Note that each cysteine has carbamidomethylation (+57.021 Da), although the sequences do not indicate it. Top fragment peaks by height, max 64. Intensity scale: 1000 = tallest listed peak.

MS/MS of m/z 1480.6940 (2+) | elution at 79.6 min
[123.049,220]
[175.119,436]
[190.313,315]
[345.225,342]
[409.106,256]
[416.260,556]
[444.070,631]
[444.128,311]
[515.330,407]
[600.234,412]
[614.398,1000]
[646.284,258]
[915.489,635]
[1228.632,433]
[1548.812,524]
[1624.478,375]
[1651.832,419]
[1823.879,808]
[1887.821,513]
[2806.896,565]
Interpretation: DPNSGENIFYGDYLFNAQGEDVVAGIR
Posterior probability: 0.90
Alternatives: none
Mods: none | Formula: C131H190N34O45 | Calculated monoisotopic mass: 2959.3624 Da | Precursor error: +3.7 ppm | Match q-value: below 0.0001
Annotation: y1 = 175.119, y3 = 345.225, y4 = 416.260, y5 = 515.330, b6 = 600.234, y6 = 614.398, y9 = 915.489, y12 = 1228.632, y15 = 1651.832, y17 = 1823.879

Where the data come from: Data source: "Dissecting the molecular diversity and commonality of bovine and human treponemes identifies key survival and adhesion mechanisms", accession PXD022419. Digestion enzyme: trypsin. These spectra were measured on Q Exactive.